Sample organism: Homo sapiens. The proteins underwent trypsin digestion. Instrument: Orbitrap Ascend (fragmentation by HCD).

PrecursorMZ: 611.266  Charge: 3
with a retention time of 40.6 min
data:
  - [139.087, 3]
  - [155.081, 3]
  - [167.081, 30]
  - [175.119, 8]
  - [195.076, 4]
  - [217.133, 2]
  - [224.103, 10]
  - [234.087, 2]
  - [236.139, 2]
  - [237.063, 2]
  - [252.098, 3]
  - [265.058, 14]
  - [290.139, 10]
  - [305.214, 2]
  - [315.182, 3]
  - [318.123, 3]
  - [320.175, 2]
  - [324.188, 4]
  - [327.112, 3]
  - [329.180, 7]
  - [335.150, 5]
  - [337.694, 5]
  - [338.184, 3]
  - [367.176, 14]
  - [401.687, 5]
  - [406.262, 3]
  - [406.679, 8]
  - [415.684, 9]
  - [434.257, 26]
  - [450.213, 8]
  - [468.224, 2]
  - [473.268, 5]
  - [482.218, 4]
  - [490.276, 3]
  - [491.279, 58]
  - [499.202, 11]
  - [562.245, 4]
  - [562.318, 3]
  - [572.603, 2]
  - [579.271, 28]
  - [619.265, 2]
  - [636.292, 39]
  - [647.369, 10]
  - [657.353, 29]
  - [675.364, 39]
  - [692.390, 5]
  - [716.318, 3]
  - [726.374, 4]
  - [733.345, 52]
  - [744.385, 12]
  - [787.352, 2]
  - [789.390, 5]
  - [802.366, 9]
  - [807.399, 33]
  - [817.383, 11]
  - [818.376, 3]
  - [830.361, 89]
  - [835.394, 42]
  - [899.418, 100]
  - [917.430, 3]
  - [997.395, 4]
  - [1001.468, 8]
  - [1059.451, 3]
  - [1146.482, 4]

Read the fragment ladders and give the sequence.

Given a precursor m/z of 611.266 and a charge of 3+, the neutral mass equals 1830.776 Da.

y ladder, starting at 19.018 for water plus a proton, read from the C-terminus:
y1 175.119: +156.101 = R
y2 335.150: +160.031 = C(+57.02)
y3 482.218: +147.068 = F
y4 579.271: +97.053 = P
y5 636.292: +57.021 = G
y6 733.345: +97.053 = P
y ion 997.395: +264.050 = an unassigned stretch
Spacing between the final y ion and MH+: 834.39 = an unassigned stretch

From the N-terminus, the b series, with one proton (1.007) as its origin:
b1 434.257: +433.250 = E with the terminal +304.21
b2 491.279: +57.022 = G
b4 675.364: +184.085 = tentatively P + S, order unknown
b5 835.394: +160.030 = C(+57.02)

From these steps alone: [TMTpro]-EG<184.085>C[Carbamidomethyl]<264.050>PGPFC[Carbamidomethyl]R.

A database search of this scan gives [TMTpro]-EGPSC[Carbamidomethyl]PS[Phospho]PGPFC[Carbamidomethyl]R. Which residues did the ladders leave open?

- PS: calculated 184.085, observed 184.085
- PS[Phospho]: calculated 264.051, observed 264.050
The peptide's calculated mass is 1830.775 Da.

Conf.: firm
Peak labels: 175.119 (y1+); 335.150 (y2+); 482.218 (y3+); 579.271 (y4+); 290.139 (y4++); 636.292 (y5+); 733.345 (y6+); 367.176 (y6++); 997.395 (y8+); 499.202 (y8++); 434.257 (b1+); 491.279 (b2+); 675.364 (b4+); 835.394 (b5+); 318.123 (y2-NH3+); 562.245 (y4-NH3+); 619.265 (y5-NH3+); 716.318 (y6-NH3+); 802.366 (y7-H3PO4+); 401.687 (y7-H3PO4++); 899.418 (y8-H3PO4+); 450.213 (y8-H3PO4++); 1059.451 (y9-H3PO4+); 1146.482 (y10-H3PO4+); 473.268 (b2-H2O+); 657.353 (b4-H2O+); 817.383 (b5-H2O+); 1001.468 (b7-H3PO4+); 406.262 (a1+); 647.369 (a4+); 807.399 (a5+); 155.081 (internal GP); 237.063 (internal PS[Phospho]-CO); 265.058 (internal PS[Phospho]); 305.214 (cleaved tag)